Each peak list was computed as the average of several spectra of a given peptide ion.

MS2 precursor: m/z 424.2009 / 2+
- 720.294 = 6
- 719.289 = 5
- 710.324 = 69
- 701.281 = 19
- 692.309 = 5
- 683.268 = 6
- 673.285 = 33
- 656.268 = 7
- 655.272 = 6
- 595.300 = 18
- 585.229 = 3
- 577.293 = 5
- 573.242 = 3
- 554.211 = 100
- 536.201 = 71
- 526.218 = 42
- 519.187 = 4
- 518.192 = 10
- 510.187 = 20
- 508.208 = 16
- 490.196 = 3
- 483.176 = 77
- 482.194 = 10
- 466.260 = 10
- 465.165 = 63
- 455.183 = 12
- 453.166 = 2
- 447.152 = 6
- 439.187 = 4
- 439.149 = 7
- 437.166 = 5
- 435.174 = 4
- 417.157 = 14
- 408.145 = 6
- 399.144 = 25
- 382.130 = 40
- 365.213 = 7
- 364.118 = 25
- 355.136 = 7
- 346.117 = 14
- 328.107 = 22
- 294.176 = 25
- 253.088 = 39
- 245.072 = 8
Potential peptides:
1) HDETAFK (0.99)
Bond coverage: 6 of 6
Residues the ladder does not order: none
Fragment assignments:
245.072 → DE internal
253.088 → b2+
294.176 → y2+
328.107 → DET-H2O internal
346.117 → DET internal
364.118 → b3-H2O+
365.213 → y3+
382.130 → b3+
417.157 → DETA internal
455.183 → a4+
465.165 → b4-H2O+
466.260 → y4+
483.176 → b4+
526.218 → a5+
536.201 → b5-H2O+
554.211 → b5+
577.293 → y5-H2O+
595.300 → y5+
673.285 → a6+
683.268 → b6-H2O+
692.309 → y6-H2O+
701.281 → b6+
710.324 → y6+

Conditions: Source species: Zea mays. Fragmentation | CID.